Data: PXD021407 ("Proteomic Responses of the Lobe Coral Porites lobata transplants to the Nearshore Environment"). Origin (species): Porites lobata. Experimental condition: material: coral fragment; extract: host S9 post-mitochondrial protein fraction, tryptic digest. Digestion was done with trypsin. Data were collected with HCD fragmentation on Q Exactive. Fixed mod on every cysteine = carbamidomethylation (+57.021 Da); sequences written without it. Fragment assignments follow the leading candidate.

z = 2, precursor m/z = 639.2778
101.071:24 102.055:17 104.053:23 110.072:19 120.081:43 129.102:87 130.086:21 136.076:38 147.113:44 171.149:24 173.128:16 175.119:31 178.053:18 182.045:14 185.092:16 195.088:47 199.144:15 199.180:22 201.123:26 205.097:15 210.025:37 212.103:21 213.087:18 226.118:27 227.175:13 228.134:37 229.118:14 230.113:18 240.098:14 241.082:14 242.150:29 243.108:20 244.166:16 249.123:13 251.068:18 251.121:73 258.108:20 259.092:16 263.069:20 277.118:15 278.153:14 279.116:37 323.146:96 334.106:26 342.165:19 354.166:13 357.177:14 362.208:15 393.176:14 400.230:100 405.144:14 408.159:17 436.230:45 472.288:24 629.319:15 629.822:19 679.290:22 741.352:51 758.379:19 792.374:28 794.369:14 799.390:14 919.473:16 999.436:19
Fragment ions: 102.06 E immonium, 104.05 M immonium, 120.08 F immonium, 175.12 y_1, 226.12 int(PGA), 251.12 a_2, 279.12 b_2, 400.23 y_4, 408.16 b_3, 741.35 y_7, 999.44 y_9
Peptide call: MFEEPEDPGAR
Probability: 95%
Mods: none
Elemental formula: C54H80N14O20S
Calculated monoisotopic mass: 1276.5394 Da
Mass error: +1.3 ppm
Matched intensity: 26%
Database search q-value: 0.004
Protein: Serine/threonine-protein phosphatase 2A 55 kDa regulatory subunit B (PLOB_00016928, A0ABN8R7S0)
Species: Porites lobata
Observed mass: 1276.541 Da